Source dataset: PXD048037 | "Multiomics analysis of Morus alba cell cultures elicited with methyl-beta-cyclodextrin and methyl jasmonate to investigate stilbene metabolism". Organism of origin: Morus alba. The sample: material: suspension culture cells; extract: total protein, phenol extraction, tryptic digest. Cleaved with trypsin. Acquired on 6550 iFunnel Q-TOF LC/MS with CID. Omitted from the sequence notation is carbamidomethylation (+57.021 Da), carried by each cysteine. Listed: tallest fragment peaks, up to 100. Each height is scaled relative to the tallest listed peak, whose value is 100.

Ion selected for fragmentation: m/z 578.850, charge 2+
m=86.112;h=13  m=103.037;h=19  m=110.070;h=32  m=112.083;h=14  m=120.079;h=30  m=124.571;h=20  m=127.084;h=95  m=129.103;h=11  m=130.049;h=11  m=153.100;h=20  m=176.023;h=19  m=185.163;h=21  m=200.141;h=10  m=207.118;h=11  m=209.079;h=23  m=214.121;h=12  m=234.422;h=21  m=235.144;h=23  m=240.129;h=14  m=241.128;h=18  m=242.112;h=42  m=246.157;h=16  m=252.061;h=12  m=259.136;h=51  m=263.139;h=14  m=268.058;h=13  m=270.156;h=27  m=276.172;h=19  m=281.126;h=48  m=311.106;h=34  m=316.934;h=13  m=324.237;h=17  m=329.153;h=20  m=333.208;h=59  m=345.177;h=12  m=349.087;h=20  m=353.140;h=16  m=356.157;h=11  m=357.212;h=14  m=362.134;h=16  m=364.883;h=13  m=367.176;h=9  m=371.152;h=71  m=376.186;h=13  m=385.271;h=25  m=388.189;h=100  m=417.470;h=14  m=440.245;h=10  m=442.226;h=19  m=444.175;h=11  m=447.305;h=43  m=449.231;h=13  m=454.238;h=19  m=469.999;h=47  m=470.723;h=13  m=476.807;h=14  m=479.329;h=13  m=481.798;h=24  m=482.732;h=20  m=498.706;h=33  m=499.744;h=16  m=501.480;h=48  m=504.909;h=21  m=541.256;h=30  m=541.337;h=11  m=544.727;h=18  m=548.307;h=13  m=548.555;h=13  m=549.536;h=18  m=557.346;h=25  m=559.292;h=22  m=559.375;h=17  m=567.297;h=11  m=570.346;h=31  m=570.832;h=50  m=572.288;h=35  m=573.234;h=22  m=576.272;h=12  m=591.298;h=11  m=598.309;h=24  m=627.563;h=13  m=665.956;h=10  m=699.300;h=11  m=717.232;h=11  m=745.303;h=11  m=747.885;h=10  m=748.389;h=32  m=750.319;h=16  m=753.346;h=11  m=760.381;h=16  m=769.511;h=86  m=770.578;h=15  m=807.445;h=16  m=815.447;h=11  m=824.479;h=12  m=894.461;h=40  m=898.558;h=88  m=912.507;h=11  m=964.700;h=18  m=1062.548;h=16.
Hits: unidentified
Precursor neutral mass: 1155.685 Da